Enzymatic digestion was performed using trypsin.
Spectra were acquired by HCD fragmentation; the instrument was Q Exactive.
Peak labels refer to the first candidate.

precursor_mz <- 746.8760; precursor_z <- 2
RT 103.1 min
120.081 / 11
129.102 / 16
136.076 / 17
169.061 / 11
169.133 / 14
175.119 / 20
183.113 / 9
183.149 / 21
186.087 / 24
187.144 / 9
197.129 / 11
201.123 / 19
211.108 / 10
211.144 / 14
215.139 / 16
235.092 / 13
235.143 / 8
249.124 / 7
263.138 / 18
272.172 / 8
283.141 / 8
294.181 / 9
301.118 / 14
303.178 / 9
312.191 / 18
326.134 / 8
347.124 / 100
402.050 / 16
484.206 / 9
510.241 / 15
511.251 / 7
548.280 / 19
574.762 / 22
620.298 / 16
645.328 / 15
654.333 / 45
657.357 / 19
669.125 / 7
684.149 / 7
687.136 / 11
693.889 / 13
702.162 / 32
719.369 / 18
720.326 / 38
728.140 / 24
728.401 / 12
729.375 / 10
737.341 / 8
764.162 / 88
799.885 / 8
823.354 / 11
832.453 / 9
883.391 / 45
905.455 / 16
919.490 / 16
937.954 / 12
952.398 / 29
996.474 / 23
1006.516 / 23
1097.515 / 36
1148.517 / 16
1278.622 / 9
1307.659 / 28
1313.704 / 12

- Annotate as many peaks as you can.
  136.076 imm. Y, 169.061 b2-NH3, 175.119 y1, 186.087 b2, 283.141 b3, 294.181 internal PLT-H2O, 312.191 internal PLT, 548.280 y5, 645.328 y12-H2O^2+, 654.333 y12^2+, 720.326 y7, 883.391 y8, 996.474 y9, 1097.515 y10, 1307.659 y12

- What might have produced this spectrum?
  GQPLTLYGDGSQTR (0.99)

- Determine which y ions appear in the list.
  y1, y5, y7, y8, y9, y10 and y12.

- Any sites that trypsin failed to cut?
  None were missed.